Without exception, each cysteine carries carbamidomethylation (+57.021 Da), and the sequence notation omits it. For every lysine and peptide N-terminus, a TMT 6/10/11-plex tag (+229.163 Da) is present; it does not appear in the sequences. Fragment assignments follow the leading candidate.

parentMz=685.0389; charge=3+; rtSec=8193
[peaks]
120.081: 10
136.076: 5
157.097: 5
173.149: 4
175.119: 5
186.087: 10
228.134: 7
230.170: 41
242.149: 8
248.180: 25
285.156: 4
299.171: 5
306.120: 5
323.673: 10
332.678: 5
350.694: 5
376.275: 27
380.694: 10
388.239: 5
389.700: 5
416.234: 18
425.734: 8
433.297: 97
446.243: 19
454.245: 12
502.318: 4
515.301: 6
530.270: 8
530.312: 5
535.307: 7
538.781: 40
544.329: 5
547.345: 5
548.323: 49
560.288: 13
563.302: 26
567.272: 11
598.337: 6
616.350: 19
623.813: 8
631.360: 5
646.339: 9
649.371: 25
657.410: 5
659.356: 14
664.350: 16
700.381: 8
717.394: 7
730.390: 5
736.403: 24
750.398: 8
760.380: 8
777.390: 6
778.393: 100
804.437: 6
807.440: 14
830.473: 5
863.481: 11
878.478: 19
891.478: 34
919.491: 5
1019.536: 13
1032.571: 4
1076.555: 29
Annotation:
y1: 376.275
y2: 433.297
y3: 548.323
y4: 649.371
y5: 736.403
y6: 807.440
y7: 878.478
b2: 416.234
b3: 563.302
b4: 664.350
b5: 778.393
b6: 891.478
b7: 1019.536
b8: 1076.555
y3-H2O: 530.312
y4-H2O: 631.360
b4-H2O: 646.339
b5-H2O: 760.380
a2: 388.239
a3: 535.307
a5: 750.398
a6: 863.481
int(GV): 157.097
int(QG): 186.087
int(NL): 228.134
int(LQ): 242.149
int(QGV): 285.156
int(LQG): 299.171
imm. F: 120.081
whole tag: 230.170
Interpretation: GEFTNLQGVAASTN(deam)GK (very high, 98%)
Mods: deamidation on N14 | Intensity explained: 68% | Bonds covered: 14 of 15 | Measured neutral mass: 2052.095 Da | Order not fixed by the main ion series: G1-E2

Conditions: The sample is from Homo sapiens. Proteins were subjected to digestion with trypsin. Acquired on Q Exactive with HCD.